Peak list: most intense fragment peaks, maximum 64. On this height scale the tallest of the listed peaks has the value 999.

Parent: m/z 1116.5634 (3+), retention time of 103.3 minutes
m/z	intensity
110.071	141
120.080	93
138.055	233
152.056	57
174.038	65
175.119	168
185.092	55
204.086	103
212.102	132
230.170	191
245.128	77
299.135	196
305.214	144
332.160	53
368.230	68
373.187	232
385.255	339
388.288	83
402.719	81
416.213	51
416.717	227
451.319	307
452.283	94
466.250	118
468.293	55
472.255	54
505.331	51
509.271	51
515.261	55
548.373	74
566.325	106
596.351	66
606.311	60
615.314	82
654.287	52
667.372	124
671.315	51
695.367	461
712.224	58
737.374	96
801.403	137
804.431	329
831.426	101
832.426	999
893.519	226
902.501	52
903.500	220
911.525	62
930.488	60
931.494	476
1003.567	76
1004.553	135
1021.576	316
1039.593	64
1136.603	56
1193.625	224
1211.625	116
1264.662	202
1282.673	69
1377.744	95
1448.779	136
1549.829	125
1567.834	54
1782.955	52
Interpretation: [+304.2071]-FGGEHVPNSPFQVTALAGDQPTVQT[+79.9663]PLR
Confidence in the match: 99%
Modifications: a TMTpro tag on the N-terminus and phosphorylation on T25
Calculated mass: 3346.6672 Da
Precursor error: +0.4 ppm
Intensity explained: 74%
Bonds covered: 10 of 27
Protein match: Filamin-A (Flna, Q8BTM8)
Residues: 1726-1753
Protein's organism: Mus musculus
Peak labels: b(5) 832.43 | b(6) 931.49 | b(4) 695.37 | y(3) 385.26 | a(5) 804.43 | y(9)-H3PO4 1021.58 | int. PFQ 373.19 | b(5)^2+ 416.72 | y(8)-H3PO4 893.52 | y(11)-H3PO4 1193.63 | a(6) 903.50 | y(12)-H3PO4 1264.66 | int. PNS 299.14 | y(1) 175.12 | cleaved tag 305.21 | imm(H) 110.07 | b(12)^2+ 801.40 | y(14)-H3PO4 1448.78 | int. PN 212.10 | y(15)-H3PO4 1549.83 | a(4) 667.37 | b(6)^2+ 466.25 | b(3) 566.33 | b(11)^2+ 737.37 | y(13)-H3PO4 1377.74 | b(1) 452.28 | imm(F) 120.08 | b(9)^2+ 615.31 | int. PF 245.13 | y(3)-NH3 368.23 | y(5)-H3PO4 596.35 | b(9)-H2O^2+ 606.31 | y(10)-H3PO4 1136.60 | y(4)-H3PO4 468.29 | int. SP 185.09 | int. PFQV 472.26 | int. SPF 332.16 | int. PNSPFQ 671.32

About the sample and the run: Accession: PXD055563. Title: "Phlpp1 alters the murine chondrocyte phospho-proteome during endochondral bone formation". Source organism: Mus musculus. Experimental condition: material: chondrocytes; extract: phosphopeptide enriched (Fe-NTA); fraction: 03. Proteins were proteolysed with trypsin. Data were collected on Orbitrap Fusion Lumos.